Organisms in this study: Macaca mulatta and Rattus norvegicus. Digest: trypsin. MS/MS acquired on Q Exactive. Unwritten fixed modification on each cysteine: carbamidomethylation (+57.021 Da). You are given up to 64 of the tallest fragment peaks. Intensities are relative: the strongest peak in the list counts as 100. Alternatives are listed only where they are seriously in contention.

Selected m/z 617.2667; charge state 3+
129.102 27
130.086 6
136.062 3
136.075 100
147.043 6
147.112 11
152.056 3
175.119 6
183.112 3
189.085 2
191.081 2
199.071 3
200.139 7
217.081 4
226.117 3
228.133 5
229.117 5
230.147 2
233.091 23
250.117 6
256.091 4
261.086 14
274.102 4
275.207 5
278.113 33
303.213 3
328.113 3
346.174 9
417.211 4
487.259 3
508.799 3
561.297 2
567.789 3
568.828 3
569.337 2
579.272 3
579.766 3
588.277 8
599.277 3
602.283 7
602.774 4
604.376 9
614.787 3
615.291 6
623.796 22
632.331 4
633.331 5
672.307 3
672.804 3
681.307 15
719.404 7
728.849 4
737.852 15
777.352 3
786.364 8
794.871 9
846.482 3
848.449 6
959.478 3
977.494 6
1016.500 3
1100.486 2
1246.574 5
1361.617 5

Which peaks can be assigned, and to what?
147.112: y1 +K; 275.207: y2 +K; 604.376: y5 +SNK; 719.404: y6 +D; 848.449: y7 +E; 977.494: y8 +E; 278.113: b2 +YN; 129.102: y1-18; 130.086: y1-17; 959.478: y8-18; 588.277: y10-98(2+); 623.796: y11-98(2+); 1361.617: y12-98; 681.307: y12-98(2+); 737.852: y13-98(2+); 794.871: y14-98(2+); 261.086: b2-17; 250.117: a2; 200.139: int NL-28; 228.133: int NL; 229.117: int LD; 136.075: imm(Y)

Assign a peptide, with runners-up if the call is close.
YNLDAS[Phospho]EEEDSNKKK
Assignment confidence: 0.99

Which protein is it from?
Zinc finger Ran-binding domain-containing protein 2 (Zranb2, O35986, Rattus norvegicus), residues 183 to 197; it is shared, with other genes numbering 4.

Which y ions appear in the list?
y1, y2, y5, y6, y7 and y8.

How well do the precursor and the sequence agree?
Using the theoretical m/z of 617.2666, one obtains an error of +0.2 ppm.

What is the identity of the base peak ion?
It is imm(Y) at m/z 136.075: the immonium ion of tyrosine.